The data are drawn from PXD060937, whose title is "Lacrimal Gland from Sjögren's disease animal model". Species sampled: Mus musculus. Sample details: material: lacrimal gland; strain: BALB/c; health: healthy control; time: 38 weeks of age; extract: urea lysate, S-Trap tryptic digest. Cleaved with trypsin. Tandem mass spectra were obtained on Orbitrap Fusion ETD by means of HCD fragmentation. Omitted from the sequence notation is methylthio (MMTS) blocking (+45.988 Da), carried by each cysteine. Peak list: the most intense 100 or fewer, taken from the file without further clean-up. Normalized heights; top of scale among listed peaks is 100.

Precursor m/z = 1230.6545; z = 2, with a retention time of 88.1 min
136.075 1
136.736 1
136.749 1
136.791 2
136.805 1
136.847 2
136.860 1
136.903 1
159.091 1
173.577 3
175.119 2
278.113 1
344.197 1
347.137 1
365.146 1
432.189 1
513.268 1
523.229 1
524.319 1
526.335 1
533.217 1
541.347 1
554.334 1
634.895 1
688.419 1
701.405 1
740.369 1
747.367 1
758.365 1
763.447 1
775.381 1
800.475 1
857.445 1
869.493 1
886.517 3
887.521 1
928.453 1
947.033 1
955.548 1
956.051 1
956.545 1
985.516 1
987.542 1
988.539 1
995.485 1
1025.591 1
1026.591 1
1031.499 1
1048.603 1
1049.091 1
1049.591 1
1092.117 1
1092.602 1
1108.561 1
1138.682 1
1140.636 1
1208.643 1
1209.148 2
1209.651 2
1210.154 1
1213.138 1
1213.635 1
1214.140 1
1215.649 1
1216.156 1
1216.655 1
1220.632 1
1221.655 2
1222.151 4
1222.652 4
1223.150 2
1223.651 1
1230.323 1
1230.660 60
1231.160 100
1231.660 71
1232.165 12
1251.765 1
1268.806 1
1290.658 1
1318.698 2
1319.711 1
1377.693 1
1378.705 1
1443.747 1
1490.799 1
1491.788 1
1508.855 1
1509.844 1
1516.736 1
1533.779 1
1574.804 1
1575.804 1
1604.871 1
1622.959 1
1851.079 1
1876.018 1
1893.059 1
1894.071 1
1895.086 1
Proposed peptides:
  YNSWPSSLQELLRPTFPGVIR, probability 0.99
Mods: none; Chemical formula: C114H174N30O31; Precursor error: -0.7 ppm; Explained intensity: 88%; Cleavages seen: 9 of 20; Order not shown by the fragments: Y1-N2, P5-L8, Q9-E10, L11-R13, P14-T15, P17-I20
Peaks accounted for: imm. Y at 136.075, imm. W at 159.091, y1 at 175.119, b2 at 278.113, b3-H2O at 347.137, b3 at 365.146, internal PSSLQ at 513.268, y5-NH3 at 524.319, b4-H2O at 533.217, y5 at 541.347, y11^2 at 634.895, y6 at 688.419, y13^2 at 763.447, y8-NH3 at 869.493, y8 at 886.517, y8+i at 887.521, y17-NH3^2 at 947.033, y17^2 at 955.548, y17^2+i at 956.051, y17^2+2i at 956.545, y9-NH3 at 1025.591, y9-NH3+i at 1026.591, y18^2 at 1048.603, y19^2 at 1092.117, y10-NH3 at 1138.682, precursor-H2O^2 at 1221.655, precursor-NH3^2 at 1222.151, precursor-NH3^2+i at 1222.652, precursor-NH3^2+2i at 1223.150, precursor-NH3^2+3i at 1223.651, precursor^2 at 1230.660, precursor^2+i at 1231.160, precursor^2+2i at 1231.660, precursor^2+3i at 1232.165, y11-NH3 at 1251.765, y11 at 1268.806, y13-NH3 at 1508.855, b13 at 1574.804, b13+i at 1575.804, y17-NH3 at 1893.059, y17-NH3+i at 1894.071, y17-NH3+2i at 1895.086